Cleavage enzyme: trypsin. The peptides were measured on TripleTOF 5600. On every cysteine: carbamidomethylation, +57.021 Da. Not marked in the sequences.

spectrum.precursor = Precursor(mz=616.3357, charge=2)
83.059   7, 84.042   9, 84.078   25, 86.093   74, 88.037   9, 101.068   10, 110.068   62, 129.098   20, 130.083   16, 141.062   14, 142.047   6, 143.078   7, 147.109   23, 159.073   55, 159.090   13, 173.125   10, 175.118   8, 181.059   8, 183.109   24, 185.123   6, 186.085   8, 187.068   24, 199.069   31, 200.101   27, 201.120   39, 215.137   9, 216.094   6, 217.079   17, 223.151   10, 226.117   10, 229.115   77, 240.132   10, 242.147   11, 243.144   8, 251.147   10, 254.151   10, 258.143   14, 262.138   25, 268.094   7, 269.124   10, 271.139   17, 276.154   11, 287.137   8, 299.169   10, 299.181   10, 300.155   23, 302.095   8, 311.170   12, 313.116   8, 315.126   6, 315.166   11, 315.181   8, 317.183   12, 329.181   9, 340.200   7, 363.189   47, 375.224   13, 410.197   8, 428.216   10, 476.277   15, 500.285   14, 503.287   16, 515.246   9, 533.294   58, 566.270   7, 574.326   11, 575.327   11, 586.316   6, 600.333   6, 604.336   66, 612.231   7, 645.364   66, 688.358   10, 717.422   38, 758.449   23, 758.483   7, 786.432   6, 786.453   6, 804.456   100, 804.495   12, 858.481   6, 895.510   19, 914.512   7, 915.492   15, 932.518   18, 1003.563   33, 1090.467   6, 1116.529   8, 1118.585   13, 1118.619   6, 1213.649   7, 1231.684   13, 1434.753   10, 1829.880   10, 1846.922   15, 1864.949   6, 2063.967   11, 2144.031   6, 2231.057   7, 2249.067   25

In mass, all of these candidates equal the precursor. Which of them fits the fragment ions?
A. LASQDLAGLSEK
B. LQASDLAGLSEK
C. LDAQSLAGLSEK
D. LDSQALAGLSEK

C.

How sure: 99%
Peak assignments: 276.15 is y2; 363.19 is y3; 476.28 is y4; 533.29 is y5; 604.34 is y6; 717.42 is y7; 804.46 is y8; 932.52 is y9; 1118.59 is y11; 229.12 is b2; 300.16 is b3; 428.22 is b4; 515.25 is b5; 258.14 is y2-H2O; 586.32 is y6-H2O; 786.43 is y8-H2O; 914.51 is y9-H2O; 915.49 is y9-NH3; 410.20 is b4-H2O; 201.12 is a2; 269.12 is AQS-H2O internal; 287.14 is AQS internal; 311.17 is QSL-H2O internal; 329.18 is QSL internal